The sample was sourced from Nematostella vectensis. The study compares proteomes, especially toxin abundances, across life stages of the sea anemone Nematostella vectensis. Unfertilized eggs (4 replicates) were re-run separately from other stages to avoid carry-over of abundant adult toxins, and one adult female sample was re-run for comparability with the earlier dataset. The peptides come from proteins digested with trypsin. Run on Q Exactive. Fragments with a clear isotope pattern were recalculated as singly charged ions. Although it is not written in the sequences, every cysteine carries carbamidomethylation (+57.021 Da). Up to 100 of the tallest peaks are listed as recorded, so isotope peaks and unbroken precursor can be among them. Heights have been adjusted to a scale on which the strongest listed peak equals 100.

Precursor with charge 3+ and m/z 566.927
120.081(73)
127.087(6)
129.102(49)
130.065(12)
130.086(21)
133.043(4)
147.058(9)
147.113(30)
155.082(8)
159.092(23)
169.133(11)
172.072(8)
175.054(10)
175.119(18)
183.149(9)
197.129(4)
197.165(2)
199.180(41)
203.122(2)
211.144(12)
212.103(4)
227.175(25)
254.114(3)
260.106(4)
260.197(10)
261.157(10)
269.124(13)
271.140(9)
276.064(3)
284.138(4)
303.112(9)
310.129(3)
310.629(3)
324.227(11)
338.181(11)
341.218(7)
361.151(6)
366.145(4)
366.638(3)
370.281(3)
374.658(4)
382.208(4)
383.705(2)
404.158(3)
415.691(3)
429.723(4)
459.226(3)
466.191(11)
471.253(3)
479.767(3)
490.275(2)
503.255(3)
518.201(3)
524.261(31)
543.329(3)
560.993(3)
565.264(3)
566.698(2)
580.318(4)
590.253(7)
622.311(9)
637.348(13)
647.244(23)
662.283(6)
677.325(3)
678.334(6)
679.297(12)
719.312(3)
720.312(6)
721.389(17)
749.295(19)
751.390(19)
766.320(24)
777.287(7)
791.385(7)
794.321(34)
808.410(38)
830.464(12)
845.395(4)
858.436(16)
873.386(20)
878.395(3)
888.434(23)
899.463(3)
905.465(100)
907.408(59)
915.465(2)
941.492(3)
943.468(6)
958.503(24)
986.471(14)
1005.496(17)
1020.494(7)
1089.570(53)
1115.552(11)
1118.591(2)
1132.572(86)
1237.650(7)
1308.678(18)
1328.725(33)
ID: CDKNEFPGNLWYR
Certainty: 0.99
PTMs: only the fixed ones
Chemical formula: C76H107N21O22S
Monoisotopic mass: 1697.7620 Da
Matched intensity: 35%
Observed mass: 1697.759 Da
Residues whose order the peaks leave open: C1-D2
Marked peaks:
  905.465 y7
  120.081 imm. F
  808.410 y6
  794.321 b6
  524.261 y3
  766.320 a6
  647.244 b5
  888.434 y7-NH3
  159.092 imm. W
  751.390 y5
  175.119 y1
  269.124 int. PGN
  637.348 y4
  338.181 y2
  791.385 y6-NH3
  777.287 b6-NH3
  382.208 int. PGNL
  133.043 a1
  404.158 b3
  276.064 b2
  518.201 b4